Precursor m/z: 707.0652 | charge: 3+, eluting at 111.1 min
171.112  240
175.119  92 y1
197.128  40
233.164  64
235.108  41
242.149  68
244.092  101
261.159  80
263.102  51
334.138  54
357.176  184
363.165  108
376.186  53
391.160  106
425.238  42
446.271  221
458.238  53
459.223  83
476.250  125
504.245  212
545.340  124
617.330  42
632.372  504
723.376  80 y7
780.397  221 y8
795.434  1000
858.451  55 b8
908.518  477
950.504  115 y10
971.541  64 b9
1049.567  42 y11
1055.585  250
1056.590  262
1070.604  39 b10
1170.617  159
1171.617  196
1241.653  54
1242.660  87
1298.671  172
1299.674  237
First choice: IKSDSDVLLVVGIGGSYLGAR (prob. 90%)
Mods: none
Formula: C94H159N25O30
Calculated mass: 2118.1685 Da
Explained intensity: 11%
Backbone bonds with an ion: 7 of 20
Species: Bacillus atrophaeus
Order not fixed by the main ion series: I1-L8, G12-I13, G15-A20
Probably co-isolated: IGADFLYSVGTLR (2+, m/z 706.38): b2 (171.112), b3 (242.149), b4 (357.176), y4 (446.271), b5 (504.245), y5 (545.340), b6 (617.330), y6 (632.372), y7 (795.434), y8 (908.518), y9 (1055.585), y10 (1170.617), y11 (1241.653), y12 (1298.671)

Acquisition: The sample originates from Bacillus atrophaeus ATCC 9372. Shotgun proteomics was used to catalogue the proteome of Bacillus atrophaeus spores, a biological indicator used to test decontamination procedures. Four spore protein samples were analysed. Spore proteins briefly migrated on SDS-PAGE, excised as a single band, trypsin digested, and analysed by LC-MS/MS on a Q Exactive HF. Sample conditions: strain: ATCC 9372; material: spores; extract: SDS-PAGE single band, trypsin digest. The digestion used trypsin. The measurements were made on Q Exactive HF.